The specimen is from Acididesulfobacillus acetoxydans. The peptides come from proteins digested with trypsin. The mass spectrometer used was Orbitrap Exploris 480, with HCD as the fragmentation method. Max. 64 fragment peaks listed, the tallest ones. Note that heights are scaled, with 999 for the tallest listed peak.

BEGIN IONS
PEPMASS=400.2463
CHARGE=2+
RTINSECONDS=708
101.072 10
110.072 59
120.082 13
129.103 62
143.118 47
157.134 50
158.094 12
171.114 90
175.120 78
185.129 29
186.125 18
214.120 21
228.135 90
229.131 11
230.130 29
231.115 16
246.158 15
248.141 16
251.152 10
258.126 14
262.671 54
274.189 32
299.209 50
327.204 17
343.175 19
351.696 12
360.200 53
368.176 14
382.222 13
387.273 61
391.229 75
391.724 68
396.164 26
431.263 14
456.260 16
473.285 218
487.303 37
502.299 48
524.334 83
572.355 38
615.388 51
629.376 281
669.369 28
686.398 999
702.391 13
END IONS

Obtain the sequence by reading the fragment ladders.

Given a precursor m/z of 400.2463 and a charge of 2+, the neutral mass equals 798.478 Da.

The y-ion series, read from the C-terminus, with a start of 19.018 (water plus a proton):
y1 175.120: +156.102 = R
y2 246.158: +71.038 = A
y3 360.200: +114.042 = N
y4 473.285: +113.085 = L/I
y5 572.355: +99.070 = V
y6 629.376: +57.021 = G
y7 686.398: +57.022 = G
Whole peptide (MH+) minus the last y ion: 113.09 = L/I

We read the b series from the N-terminus, starting from a proton (1.007):
b2 171.114: +170.107 = maybe A + V, or G + L/I; order not shown
b3 228.135: +57.021 = G
b4 327.204: +99.069 = V

Matched peptide: IGGVLNAR. Calculated mass: 798.471 Da. The masses do not tell L from I, so that choice is not read from the ladders.

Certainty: 0.99
Assigned peaks: 175.12: y1+, 246.16: y2+, 360.20: y3+, 473.29: y4+, 572.36: y5+, 629.38: y6+, 686.40: y7+, 171.11: b2+, 228.14: b3+, 327.20: b4+, 158.09: y1-NH3+, 229.13: y2-NH3+, 343.18: y3-NH3+, 456.26: y4-NH3+, 669.37: y7-NH3+, 143.12: a2+, 299.21: a4+, 214.12: int GGV